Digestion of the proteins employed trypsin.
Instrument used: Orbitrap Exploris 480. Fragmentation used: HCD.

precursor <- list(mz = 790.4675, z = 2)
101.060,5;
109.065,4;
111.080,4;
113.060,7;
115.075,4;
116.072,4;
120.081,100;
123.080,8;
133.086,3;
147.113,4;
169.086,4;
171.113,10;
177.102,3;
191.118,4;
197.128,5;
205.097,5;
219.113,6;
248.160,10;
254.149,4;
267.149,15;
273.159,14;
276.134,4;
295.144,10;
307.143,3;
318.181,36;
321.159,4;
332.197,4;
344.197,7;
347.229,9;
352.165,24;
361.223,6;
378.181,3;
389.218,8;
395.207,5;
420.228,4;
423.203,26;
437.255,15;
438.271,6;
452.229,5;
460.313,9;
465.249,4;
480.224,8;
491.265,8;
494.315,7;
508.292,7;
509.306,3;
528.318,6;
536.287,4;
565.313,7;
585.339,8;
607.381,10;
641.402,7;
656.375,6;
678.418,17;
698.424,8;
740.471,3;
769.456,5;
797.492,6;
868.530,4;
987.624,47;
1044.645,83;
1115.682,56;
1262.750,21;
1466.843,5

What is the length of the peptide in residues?
Length: 15 residues.

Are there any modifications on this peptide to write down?
No, nothing to report.

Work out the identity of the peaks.
120.081: Imm-F, 147.113: y1, 171.113: b2, 177.102: int(GF-CO), 191.118: int(FA-CO), 197.128: int(PV), 205.097: int(GF), 219.113: int(FA), 248.160: y2, 254.149: int(GPV), 267.149: int(FF-CO), 276.134: int(FAG), 295.144: int(FF), 318.181: b3, 332.197: int(IAF), 347.229: y3, 352.165: int(GFF), 423.203: int(GFFA), 437.255: a4, 460.313: y4, 465.249: b4, 494.315: y9++, 508.292: a5, 528.318: int(PVIAF), 536.287: b5, 607.381: y5, 641.402: int(PVIAFI), 678.418: y6, 987.624: y9, 1044.645: y10, 1115.682: y11, 1262.750: y12, 1466.843: y14

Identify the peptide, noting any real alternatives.
IGFFAGPVIAFIVTK
How sure: firm